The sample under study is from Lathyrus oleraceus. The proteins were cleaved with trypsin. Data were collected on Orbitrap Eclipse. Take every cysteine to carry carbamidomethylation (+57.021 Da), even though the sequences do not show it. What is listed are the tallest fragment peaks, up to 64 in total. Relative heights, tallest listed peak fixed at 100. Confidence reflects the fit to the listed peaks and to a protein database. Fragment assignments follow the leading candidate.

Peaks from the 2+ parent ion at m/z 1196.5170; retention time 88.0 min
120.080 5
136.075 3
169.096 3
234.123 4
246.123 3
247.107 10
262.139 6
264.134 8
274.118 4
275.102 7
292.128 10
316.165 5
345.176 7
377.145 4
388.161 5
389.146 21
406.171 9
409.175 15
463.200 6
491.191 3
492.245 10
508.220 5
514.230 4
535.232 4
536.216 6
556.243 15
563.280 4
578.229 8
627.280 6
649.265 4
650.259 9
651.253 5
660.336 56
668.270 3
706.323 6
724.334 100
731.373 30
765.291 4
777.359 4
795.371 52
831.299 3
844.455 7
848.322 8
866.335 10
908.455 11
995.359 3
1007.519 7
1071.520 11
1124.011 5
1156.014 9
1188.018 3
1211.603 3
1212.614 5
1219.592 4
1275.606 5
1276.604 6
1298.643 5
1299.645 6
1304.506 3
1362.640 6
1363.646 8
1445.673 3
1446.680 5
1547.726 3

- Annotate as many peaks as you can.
  120.080 imm. F, 136.075 imm. Y, 169.096 int AP, 262.139 y2, 264.134 a2, 274.118 b2-H2O, 275.102 b2-NH3, 292.128 b2, 316.165 int PAF, 345.176 y3-CH4SO, 377.145 int NFD, 388.161 b3-H2O, 389.146 b3-NH3, 406.171 b3, 409.175 y3, 463.200 int PAFM[+15.9949], 491.191 int NFDN, 492.245 y4-CH4SO, 535.232 b4-H2O, 536.216 b4-NH3, 556.243 y4, 563.280 y5-CH4SO, 578.229 int PAFM[+15.9949]D, 627.280 y5, 650.259 b5-H2O, 660.336 y6-CH4SO, 668.270 b5, 706.323 y6-H2O, 724.334 y6, 731.373 y7-CH4SO, 765.291 b6-NH3, 777.359 y7-H2O, 795.371 y7, 844.455 y8-CH4SO, 866.335 b7-NH3, 908.455 y8, 1007.519 y9-CH4SO, 1071.520 y9, 1211.603 y11-CH4SO, 1212.614 y11-CH4SO isotope, 1275.606 y11, 1276.604 y11 isotope, 1298.643 y12-CH4SO, 1299.645 y12-CH4SO isotope, 1362.640 y12, 1363.646 y12 isotope, 1445.673 y13-CH4SO, 1446.680 y13-CH4SO isotope

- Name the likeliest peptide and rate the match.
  {"QYNFDNTM[+15.9949]SGFYIAPAFM[+15.9949]DK": "99%"}

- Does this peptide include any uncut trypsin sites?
  Missed cleavages: none.